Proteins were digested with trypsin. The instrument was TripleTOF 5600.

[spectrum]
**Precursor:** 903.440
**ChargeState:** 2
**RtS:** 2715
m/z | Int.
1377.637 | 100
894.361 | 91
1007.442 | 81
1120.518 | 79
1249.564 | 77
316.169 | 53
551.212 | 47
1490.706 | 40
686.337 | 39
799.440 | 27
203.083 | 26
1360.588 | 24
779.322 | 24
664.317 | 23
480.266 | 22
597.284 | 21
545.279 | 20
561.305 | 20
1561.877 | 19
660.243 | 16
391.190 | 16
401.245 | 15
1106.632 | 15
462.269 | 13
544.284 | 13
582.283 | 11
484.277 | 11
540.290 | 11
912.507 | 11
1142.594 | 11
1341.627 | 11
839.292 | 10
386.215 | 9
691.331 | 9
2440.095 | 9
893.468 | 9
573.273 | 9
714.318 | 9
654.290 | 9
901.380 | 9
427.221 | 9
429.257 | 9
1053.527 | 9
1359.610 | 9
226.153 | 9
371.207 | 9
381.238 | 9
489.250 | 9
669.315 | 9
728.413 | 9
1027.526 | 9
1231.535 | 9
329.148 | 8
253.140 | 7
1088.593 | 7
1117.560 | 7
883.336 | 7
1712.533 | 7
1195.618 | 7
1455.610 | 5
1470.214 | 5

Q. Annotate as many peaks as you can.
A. 391.19 [y_3 +SER], 551.21 [y_4 +C[+57.0215]], 664.32 [y_5 +L], 779.32 [y_6 +D], 894.36 [y_7 +D], 1007.44 [y_8 +L], 1120.52 [y_9 +L], 1249.56 [y_10 +E], 1377.64 [y_11 +Q], 1490.71 [y_12 +I], 203.08 [b_2 +AM], 316.17 [b_3 +L], 429.26 [b_4 +I], 686.34 [b_6 +QE], 799.44 [b_7 +L], 912.51 [b_8 +L], 1027.53 [b_9 +D], 1142.59 [b_10 +D], 1231.54 [y_10-H2O], 1359.61 [y_11-H2O], 1360.59 [y_11-NH3], 540.29 [b_5-NH3], 669.32 [b_6-NH3], 484.28 [internal-LIQE]

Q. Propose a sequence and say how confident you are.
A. AMLIQELLDDLC[+57.0215]SER (99%)

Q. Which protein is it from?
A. Phage protein (B6I68_00840, A0A2S6EE06), residues 63 to 77.

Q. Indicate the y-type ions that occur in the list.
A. y3, y4, y5, y6, y7, y8, y9, y10, y11 and y12.

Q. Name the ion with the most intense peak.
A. At m/z 1377.637 the ion is y_11, which denotes the last 11 residues (QELLDDLCSER), charge 1+.

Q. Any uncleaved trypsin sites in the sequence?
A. Zero missed sites.